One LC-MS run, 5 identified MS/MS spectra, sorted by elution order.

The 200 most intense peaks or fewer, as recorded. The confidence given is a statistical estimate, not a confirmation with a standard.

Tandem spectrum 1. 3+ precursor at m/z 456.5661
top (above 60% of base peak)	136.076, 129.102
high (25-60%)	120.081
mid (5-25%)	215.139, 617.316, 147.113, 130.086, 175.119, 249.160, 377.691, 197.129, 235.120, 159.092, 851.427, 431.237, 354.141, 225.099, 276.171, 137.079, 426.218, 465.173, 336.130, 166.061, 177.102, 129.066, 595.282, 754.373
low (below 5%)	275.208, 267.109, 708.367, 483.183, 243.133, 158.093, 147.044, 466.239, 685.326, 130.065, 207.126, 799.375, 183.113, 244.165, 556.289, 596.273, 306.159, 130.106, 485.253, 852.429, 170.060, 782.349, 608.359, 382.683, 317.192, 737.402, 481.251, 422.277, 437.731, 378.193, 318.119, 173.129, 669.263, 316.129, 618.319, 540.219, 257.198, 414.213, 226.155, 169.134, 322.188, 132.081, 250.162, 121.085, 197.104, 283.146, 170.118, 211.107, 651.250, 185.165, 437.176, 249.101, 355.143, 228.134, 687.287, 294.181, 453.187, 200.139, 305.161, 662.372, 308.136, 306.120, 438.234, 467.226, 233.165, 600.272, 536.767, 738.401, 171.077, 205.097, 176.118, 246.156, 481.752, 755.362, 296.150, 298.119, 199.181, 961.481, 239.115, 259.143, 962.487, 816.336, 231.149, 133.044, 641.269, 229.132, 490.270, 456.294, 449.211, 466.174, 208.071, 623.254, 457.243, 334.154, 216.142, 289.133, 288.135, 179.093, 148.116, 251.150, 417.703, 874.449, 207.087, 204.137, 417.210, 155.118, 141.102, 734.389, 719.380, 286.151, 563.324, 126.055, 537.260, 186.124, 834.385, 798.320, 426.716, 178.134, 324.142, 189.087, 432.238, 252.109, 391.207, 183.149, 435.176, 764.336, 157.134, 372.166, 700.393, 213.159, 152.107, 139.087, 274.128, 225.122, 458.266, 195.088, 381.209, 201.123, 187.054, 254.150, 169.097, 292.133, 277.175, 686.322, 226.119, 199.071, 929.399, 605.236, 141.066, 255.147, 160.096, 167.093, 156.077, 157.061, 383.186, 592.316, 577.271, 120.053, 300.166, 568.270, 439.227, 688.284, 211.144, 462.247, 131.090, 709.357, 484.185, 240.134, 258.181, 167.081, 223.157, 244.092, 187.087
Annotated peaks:
mz,ion
147.113,y1 +K
275.208,y2 +K
422.277,y3 +F
608.359,y4 +W
737.402,y5 +E
874.449,y6 +H
437.731,y6 2+
961.481,y7 +S
481.251,y7 2+
129.102,y1-H2O
130.086,y1-NH3
257.198,y2-H2O
258.181,y2-NH3
719.380,y5-H2O
536.767,y8-H2O 2+
537.260,y8-NH3 2+
259.143,b2-H2O
249.160,a2
336.130,int ESH-H2O
354.141,int ESH
435.176,int HEW-H2O
453.187,int HEW
462.247,int WFK
467.226,int LESH
483.183,int ESHE
540.219,int SHEW
120.081,F immonium
136.076,Y immonium
159.092,W immonium
121.085,F immonium isotope
130.106,y1-H2O isotope
131.090,y1-NH3 isotope
137.079,Y immonium isotope
148.116,y1 isotope
160.096,W immonium isotope
250.162,a2 isotope
355.143,int ESH isotope
438.234,y6 2+ isotope
481.752,y7 2+ isotope
484.185,int ESHE isotope
738.401,y5 isotope
962.487,y7 isotope
Likeliest peptide: YLESHEWFKK selected as M+1
Assignment confidence: 98%
Alternative assignments: nothing close
Modified residues: none | Monoisotopic mass: 1365.6717 Da | Intensity explained: 47% | Protein: Glycine cleavage system H protein (gcvH, Q73M83) | Position in protein: 9-18

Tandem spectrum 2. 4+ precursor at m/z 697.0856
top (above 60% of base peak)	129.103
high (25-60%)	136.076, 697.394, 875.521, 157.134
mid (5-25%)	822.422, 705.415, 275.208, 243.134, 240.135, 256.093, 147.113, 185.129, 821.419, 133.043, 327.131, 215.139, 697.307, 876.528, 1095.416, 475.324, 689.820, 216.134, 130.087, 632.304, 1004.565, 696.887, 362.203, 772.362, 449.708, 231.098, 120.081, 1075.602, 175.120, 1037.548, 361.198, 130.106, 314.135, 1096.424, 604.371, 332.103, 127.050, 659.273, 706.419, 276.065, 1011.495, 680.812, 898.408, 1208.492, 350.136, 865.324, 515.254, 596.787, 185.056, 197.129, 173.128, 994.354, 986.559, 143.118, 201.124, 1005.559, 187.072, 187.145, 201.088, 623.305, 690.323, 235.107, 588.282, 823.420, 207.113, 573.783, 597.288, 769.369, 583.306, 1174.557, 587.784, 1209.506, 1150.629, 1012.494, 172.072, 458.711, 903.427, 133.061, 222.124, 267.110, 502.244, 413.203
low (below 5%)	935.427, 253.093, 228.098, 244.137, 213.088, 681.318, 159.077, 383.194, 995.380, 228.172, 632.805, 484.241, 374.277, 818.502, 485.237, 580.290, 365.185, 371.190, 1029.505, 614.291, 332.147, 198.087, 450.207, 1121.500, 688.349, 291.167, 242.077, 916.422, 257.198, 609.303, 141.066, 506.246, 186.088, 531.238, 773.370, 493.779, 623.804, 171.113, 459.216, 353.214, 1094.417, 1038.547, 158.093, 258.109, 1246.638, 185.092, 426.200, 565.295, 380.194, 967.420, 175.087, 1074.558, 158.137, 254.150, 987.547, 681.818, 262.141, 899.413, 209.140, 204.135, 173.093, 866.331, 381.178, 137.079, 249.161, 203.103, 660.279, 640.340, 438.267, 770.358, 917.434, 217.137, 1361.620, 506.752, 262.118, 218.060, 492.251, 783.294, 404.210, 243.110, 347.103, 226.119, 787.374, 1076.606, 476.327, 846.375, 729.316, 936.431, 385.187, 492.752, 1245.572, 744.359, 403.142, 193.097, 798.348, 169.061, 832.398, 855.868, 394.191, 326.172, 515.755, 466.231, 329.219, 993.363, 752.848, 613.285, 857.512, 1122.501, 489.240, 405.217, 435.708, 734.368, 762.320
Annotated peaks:
mz,ion
147.113,y1 +K
275.208,y2 +K
374.277,y3 +V
475.324,y4 +T
604.371,y5 +E
705.415,y6 +T
353.214,y6 2+
818.502,y7 +L
875.521,y8 +G
438.267,y8 2+
1004.565,y9 +E
1075.602,y10 +A
787.374,b7
394.191,b7 2+
916.422,b8 +E
458.711,b8 2+
1029.505,b9 +I
515.254,b9 2+
596.787,b10 2+ +Y
632.304,b11 2+ +A
689.820,b12 2+ +D
798.348,b14 2+ +C[Carbamidomethyl]G
129.103,y1-H2O
130.087,y1-NH3
257.198,y2-H2O
857.512,y8-H2O
986.559,y9-H2O
987.547,y9-NH3
493.779,y9-H2O 2+
752.848,y14-NH3 2+
240.135,b2-H2O
485.237,b5-H2O
769.369,b7-H2O
385.187,b7-H2O 2+
898.408,b8-H2O
449.708,b8-H2O 2+
1011.495,b9-H2O
506.246,b9-H2O 2+
1174.557,b10-H2O
587.784,b10-H2O 2+
623.305,b11-H2O 2+
680.812,b12-H2O 2+
243.110,int GNA
258.109,int AEG
314.135,int TET-H2O
329.219,int TVK
332.103,int C[Carbamidomethyl]GN
332.147,int TET
347.103,int ADC[Carbamidomethyl]
350.136,int YAD
380.194,int HEI
403.142,int C[Carbamidomethyl]GNA
120.081,F immonium
133.043,C(cam) immonium
136.076,Y immonium
130.106,y1-H2O isotope
137.079,Y immonium isotope
450.207,b8-H2O 2+ isotope
459.216,b8 2+ isotope
476.327,y4 isotope
506.752,b9-H2O 2+ isotope
515.755,b9 2+ isotope
588.282,b10-H2O 2+ isotope
597.288,b10 2+ isotope
623.804,b11-H2O 2+ isotope
632.805,b11 2+ isotope
681.318,b12-H2O 2+ isotope
681.818,b12-H2O 2+ 2nd isotope
690.323,b12 2+ isotope
706.419,y6 isotope
876.528,y8 isotope
899.413,b8-H2O isotope
1012.494,b9-H2O isotope
1076.606,y10 isotope
Likeliest peptide: EKGSTFHEIYADC[Carbamidomethyl]GNAEGLTETVKK selected as M+1
Assignment confidence: 98%
Alternative assignments: nothing close
Modified residues: carbamidomethylation on C13 | Monoisotopic mass: 2783.3072 Da | Intensity explained: 46% | Protein: 3-oxoacyl-[acyl-carrier-protein] reductase (fabG, Q73Q46) | Position in protein: 52-76

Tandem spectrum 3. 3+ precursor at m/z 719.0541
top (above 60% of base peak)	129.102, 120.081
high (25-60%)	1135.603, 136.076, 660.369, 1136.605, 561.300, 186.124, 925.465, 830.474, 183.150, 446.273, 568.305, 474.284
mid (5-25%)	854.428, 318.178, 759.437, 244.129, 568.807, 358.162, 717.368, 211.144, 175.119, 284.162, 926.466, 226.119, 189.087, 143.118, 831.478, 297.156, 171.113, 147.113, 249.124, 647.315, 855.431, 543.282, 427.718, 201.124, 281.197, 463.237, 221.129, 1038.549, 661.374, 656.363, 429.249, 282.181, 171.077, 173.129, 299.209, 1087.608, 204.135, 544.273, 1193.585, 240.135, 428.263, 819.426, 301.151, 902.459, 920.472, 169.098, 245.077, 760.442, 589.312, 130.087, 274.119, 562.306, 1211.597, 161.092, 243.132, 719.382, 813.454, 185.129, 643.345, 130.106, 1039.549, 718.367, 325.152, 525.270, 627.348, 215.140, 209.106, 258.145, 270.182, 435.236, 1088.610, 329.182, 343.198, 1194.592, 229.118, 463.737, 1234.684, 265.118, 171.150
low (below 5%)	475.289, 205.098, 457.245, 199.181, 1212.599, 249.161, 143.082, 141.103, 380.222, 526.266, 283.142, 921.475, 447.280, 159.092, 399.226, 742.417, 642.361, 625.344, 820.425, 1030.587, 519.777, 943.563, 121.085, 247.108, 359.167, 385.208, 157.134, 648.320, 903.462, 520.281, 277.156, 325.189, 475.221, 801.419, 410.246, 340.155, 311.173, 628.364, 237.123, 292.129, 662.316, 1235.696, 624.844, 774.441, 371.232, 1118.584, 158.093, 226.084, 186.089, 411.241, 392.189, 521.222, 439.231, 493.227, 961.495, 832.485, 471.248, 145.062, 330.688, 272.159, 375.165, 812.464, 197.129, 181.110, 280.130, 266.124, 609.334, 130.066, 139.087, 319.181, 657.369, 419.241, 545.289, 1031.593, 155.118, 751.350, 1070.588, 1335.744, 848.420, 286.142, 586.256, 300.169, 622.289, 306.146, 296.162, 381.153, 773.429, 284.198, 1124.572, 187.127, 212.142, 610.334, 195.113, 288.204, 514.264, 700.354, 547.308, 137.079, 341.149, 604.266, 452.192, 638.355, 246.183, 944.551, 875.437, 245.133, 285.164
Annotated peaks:
mz,ion
147.113,y1 +K
204.135,y2 +G
318.178,y3 +N
446.273,y4 +K
561.300,y5 +D
660.369,y6 +V
330.688,y6 2+
759.437,y7 +V
380.222,y7 2+
830.474,y8 +A
943.563,y9 +I
1030.587,y10 +S
1087.608,y11 +G
1234.684,y12 +F
186.124,b2 +GK
299.209,b3 +I
543.282,b5 +ED
656.363,b6 +L
819.426,b7 +Y
920.472,b8 +T
1124.572,b10 +FG
1211.597,b11 +S
129.102,y1-H2O
130.087,y1-NH3
300.169,y3-H2O
301.151,y3-NH3
428.263,y4-H2O
429.249,y4-NH3
544.273,y5-NH3
642.361,y6-H2O
643.345,y6-NH3
742.417,y7-NH3
812.464,y8-H2O
813.454,y8-NH3
1070.588,y11-NH3
609.334,y12-NH3 2+
169.098,b2-NH3
281.197,b3-H2O
282.181,b3-NH3
141.103,b3-H2O 2+
525.270,b5-H2O
638.355,b6-H2O
801.419,b7-H2O
902.459,b8-H2O
1193.585,b11-H2O
628.364,a6
143.118,int AV-CO
145.062,int GS
157.134,int IA-CO
171.113,int AV
173.129,int SI-CO
185.129,int IA
201.124,int SI
205.098,int FG
221.129,int TF-CO
229.118,int DL
237.123,int YT-CO
240.135,int GSI-H2O
244.129,int DK
245.077,int ED
247.108,int YT-H2O
249.124,int TF
249.161,int LY-CO
258.145,int GSI
265.118,int YT
270.182,int AVV
272.159,int SIA
274.119,int FGS-H2O
277.156,int LY
284.198,int IAV
292.129,int FGS
306.146,int TFG
329.182,int GSIA
343.198,int VDK
358.162,int IED
371.232,int KIE
385.208,int AVVD
471.248,int IEDL
493.227,int DLYT
521.222,int EDLY
120.081,F immonium
136.076,Y immonium
121.085,F immonium isotope
130.106,y1-H2O isotope
137.079,Y immonium isotope
187.127,b2 isotope
245.133,int DK isotope
319.181,y3 isotope
359.167,int IED isotope
447.280,y4 isotope
562.306,y5 isotope
657.369,b6 isotope
661.374,y6 isotope
760.442,y7 isotope
820.425,b7 isotope
831.478,y8 isotope
832.485,y8 2nd isotope
903.462,b8-H2O isotope
921.475,b8 isotope
1031.593,y10 isotope
1088.610,y11 isotope
1194.592,b11-H2O isotope
1212.599,b11 isotope
1235.696,y12 isotope
Likeliest peptide: GKIEDLYTFGSIAVVDKNGK selected as M+1
Assignment confidence: 99%
Alternative assignments: nothing close
Modified residues: none | Monoisotopic mass: 2153.1368 Da | Intensity explained: 59% | Protein: Asparaginase (TDE_0198, Q73R93) | Position in protein: 10-29

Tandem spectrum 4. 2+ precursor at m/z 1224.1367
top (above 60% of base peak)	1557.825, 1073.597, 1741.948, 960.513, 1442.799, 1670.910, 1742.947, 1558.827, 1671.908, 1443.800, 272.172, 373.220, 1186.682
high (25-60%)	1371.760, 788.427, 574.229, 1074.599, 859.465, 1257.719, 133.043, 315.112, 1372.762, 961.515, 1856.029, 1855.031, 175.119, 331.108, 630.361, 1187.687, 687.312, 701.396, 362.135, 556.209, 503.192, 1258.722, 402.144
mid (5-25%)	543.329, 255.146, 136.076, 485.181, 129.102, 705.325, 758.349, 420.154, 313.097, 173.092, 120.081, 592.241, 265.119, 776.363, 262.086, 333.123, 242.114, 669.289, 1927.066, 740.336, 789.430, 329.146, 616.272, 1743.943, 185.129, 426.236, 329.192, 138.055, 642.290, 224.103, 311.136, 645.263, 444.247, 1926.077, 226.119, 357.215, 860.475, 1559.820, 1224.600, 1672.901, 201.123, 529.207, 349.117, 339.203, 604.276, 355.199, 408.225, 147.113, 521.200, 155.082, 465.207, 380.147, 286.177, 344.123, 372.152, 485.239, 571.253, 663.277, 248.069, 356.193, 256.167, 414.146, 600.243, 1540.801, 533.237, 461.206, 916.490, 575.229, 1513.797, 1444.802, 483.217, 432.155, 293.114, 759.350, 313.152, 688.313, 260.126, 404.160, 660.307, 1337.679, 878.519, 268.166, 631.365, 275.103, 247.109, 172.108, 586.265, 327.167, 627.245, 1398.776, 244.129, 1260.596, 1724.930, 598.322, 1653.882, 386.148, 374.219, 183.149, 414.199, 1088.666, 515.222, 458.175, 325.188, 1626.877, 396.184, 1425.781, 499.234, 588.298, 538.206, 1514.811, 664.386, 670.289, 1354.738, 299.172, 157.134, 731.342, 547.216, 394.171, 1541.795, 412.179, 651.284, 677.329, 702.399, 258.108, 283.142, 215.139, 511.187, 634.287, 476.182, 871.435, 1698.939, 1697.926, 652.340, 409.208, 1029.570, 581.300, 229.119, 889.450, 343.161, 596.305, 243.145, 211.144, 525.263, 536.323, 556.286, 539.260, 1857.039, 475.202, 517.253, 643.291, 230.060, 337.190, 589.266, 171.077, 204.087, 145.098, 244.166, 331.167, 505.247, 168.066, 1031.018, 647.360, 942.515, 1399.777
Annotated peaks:
mz,ion
175.119,y1 +R
272.172,y2 +P
373.220,y3 +T
543.329,y5 +GI
630.361,y6 +S
701.396,y7 +A
788.427,y8 +S
859.465,y9 +A
960.513,y10 +T
1073.597,y11 +I
1186.682,y12 +I
1257.719,y13 +A
1371.760,y14 +N
1442.799,y15 +A
1557.825,y16 +D
1670.910,y17 +L
1741.948,y18 +A
1855.031,y19 +L
1926.077,y20 +A
173.092,b2 +AT
333.123,b3 +C[Carbamidomethyl]
420.154,b4 +S
521.200,b5 +T
592.241,b6 +A
705.325,b7 +L
776.363,b8 +A
889.450,b9 +L
1260.596,b13
255.146,y2-NH3
356.193,y3-NH3
1354.738,y14-NH3
1425.781,y15-NH3
1540.801,y16-NH3
1653.882,y17-NH3
1724.930,y18-NH3
155.082,b2-H2O
315.112,b3-H2O
402.144,b4-H2O
503.192,b5-H2O
574.229,b6-H2O
687.312,b7-H2O
758.349,b8-H2O
871.435,b9-H2O
145.098,a2
677.329,a7
157.134,int AL-CO
185.129,int AL
201.123,int LD-CO
215.139,int IT
229.119,int LD
230.060,int C[Carbamidomethyl]S-H2O
242.114,int STA-H2O
248.069,int C[Carbamidomethyl]S
256.167,int ALA
260.126,int STA
262.086,int TC[Carbamidomethyl]
268.166,int TAL-H2O
286.177,int TAL
299.172,int NAI
331.108,int TC[Carbamidomethyl]S-H2O
349.117,int TC[Carbamidomethyl]S
357.215,int TALA
372.152,int DANA
414.199,int LDAN
133.043,C(cam) immonium
374.219,y3 isotope
575.229,b6-H2O isotope
631.365,y6 isotope
688.313,b7-H2O isotope
702.399,y7 isotope
759.350,b8-H2O isotope
789.430,y8 isotope
860.475,y9 isotope
961.515,y10 isotope
1074.599,y11 isotope
1187.687,y12 isotope
1258.722,y13 isotope
1372.762,y14 isotope
1443.800,y15 isotope
1444.802,y15 2nd isotope
1541.795,y16-NH3 isotope
1558.827,y16 isotope
1559.820,y16 2nd isotope
1671.908,y17 isotope
1672.901,y17 2nd isotope
1742.947,y18 isotope
1743.943,y18 2nd isotope
1856.029,y19 isotope
1857.039,y19 2nd isotope
1927.066,y20 isotope
Likeliest peptide: ATC[Carbamidomethyl]STALALDANAIITASASGITPR selected as M+1
Assignment confidence: 99%
Alternative assignments: nothing close
Modified residues: carbamidomethylation on C3 | Monoisotopic mass: 2445.2533 Da | Intensity explained: 70% | Protein: Pyruvate kinase (pyk, Q73JX8) | Position in protein: 360-384

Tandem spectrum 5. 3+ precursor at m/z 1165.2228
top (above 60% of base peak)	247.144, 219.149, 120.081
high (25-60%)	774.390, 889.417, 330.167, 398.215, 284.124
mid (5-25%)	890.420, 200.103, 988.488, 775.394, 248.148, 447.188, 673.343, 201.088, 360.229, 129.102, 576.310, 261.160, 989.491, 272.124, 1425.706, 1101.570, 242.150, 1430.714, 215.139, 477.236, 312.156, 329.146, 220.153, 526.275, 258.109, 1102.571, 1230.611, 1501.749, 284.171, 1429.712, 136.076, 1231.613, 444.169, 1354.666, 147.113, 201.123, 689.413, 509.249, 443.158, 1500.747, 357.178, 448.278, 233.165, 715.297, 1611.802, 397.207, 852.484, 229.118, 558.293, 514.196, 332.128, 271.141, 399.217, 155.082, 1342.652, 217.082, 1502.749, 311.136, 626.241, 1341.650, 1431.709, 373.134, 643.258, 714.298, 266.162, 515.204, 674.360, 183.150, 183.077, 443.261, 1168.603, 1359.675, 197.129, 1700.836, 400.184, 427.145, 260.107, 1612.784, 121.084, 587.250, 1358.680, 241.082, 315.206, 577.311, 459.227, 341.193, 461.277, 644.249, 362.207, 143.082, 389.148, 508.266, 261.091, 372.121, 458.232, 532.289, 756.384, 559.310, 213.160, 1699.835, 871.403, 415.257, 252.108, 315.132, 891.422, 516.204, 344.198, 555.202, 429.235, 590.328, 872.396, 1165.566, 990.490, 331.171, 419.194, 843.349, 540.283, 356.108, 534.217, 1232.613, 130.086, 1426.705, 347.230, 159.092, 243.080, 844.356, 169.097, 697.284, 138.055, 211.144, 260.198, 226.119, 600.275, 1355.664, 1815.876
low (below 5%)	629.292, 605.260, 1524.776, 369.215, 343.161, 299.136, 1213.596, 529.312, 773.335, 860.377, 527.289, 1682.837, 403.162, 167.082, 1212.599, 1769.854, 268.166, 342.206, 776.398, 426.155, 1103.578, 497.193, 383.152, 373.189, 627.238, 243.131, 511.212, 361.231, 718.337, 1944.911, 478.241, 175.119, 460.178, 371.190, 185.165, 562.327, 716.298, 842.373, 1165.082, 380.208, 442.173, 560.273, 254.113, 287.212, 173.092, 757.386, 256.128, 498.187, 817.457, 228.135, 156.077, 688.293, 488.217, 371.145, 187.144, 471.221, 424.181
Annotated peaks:
mz,ion
147.113,y1 +K
284.171,y2 +H
341.193,y3 +G
398.215,y4 +G
526.275,y5 +Q
673.343,y6 +F
774.390,y7 +T
889.417,y8 +D
988.488,y9 +V
1101.570,y10 +L
1230.611,y11 +E
1358.680,y12 +Q
1429.712,y13 +A
1500.747,y14 +A
1699.835,y16 +AQ
247.144,b2 +VF
360.229,b3 +L
461.277,b4 +T
129.102,y1-H2O
130.086,y1-NH3
266.162,y2-H2O
380.208,y4-H2O
509.249,y5-NH3
756.384,y7-H2O
871.403,y8-H2O
1212.599,y11-H2O
1213.596,y11-NH3
1341.650,y12-NH3
443.261,b4-H2O
558.293,b5-H2O
219.149,a2
143.082,int AA
173.092,int EA-CO
183.077,int EA-H2O
185.165,int LV-CO
187.144,int LT-CO
197.129,int LT-H2O
200.103,int AQ
201.088,int EA
201.123,int DI-CO
213.160,int LV
215.139,int LT
217.082,int TD
229.118,int DI
233.165,int FL-CO
242.150,int IQ
243.080,int ME-H2O
252.108,int GGH
254.113,int EAA-H2O
258.109,int QE
260.107,int QM
261.091,int ME
261.160,int FL
271.141,int AQA
272.124,int EAA
311.136,int EAQ-H2O
312.156,int LTD-H2O
315.132,int DAQ
329.146,int EAQ
330.167,int LTD
332.128,int MEA
343.161,int AAEA
344.198,int FLT-H2O
357.178,int DIQ
362.207,int FLT
373.134,int QED
373.189,int IQM
389.148,int QME
400.184,int AEAQ
403.162,int MEAA
429.235,int LVDT
477.236,int FLTD
488.217,int DIQM
120.081,F immonium
121.084,F immonium isotope
220.153,a2 isotope
248.148,b2 isotope
331.171,int LTD isotope
361.231,b3 isotope
399.217,y4 isotope
478.241,int FLTD isotope
757.386,y7-H2O isotope
775.394,y7 isotope
776.398,y7 2nd isotope
890.420,y8 isotope
891.422,y8 2nd isotope
989.491,y9 isotope
990.490,y9 2nd isotope
1102.571,y10 isotope
1103.578,y10 2nd isotope
1231.613,y11 isotope
1232.613,y11 2nd isotope
1342.652,y12-NH3 isotope
1359.675,y12 isotope
1430.714,y13 isotope
1431.709,y13 2nd isotope
1501.749,y14 isotope
1502.749,y14 2nd isotope
1700.836,y16 isotope
Likeliest peptide: VFLTDIQMEAAEAQEDAQAAQELVDTFQGGHK selected as M+3
Assignment confidence: 95%
Alternative assignments: nothing close
Modified residues: none | Monoisotopic mass: 3489.6358 Da | Intensity explained: 66% | Protein: Methyl-accepting chemotaxis domain protein (TDE_0169, Q73RC1) | Position in protein: 383-414

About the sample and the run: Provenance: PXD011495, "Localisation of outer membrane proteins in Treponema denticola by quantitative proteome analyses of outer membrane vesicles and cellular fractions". The specimen is from Treponema denticola ATCC 35405. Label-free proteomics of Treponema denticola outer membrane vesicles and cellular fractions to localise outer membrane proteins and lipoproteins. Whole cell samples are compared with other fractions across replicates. Conditions of this sample: strain: ATCC 35405. The peptides result from digestion with trypsin. The mass spectrometer used was Q Exactive, with HCD as the fragmentation method.